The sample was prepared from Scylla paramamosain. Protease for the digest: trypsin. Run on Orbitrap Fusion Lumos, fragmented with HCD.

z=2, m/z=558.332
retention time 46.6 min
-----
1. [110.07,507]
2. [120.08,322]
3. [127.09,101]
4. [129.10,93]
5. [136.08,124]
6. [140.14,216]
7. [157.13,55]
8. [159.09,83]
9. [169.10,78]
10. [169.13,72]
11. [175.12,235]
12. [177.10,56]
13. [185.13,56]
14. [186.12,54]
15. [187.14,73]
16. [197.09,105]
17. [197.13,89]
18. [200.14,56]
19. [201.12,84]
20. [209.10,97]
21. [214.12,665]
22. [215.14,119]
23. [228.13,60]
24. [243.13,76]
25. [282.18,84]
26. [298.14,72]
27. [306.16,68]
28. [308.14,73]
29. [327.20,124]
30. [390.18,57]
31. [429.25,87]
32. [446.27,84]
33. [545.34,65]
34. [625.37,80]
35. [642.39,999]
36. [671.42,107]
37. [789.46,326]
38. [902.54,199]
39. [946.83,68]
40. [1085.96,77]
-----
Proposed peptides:
1) VNLFPVTGLR (99%)
PTMs: none | Theoretical neutral mass: 1114.6499 Da | Matched intensity: 61% | Protein match: Laminin subunit alpha (O3P69_010835, A0AAW0TGI6) | Taxon: Scylla paramamosain | Observed mass: 1114.649 Da | Peptide ends: one end was not made by the enzyme
Annotation:
ion	m/z
imm F	120.08
internal PV-CO	169.13
y1	175.12
a2	186.12
b2-NH3	197.09
internal PV	197.13
internal NL-CO	200.14
internal VT	201.12
b2	214.12
internal NL	228.13
b3	327.20
y4-NH3	429.25
y4	446.27
y5	545.34
y6-NH3	625.37
y6	642.39
y7	789.46
y8	902.54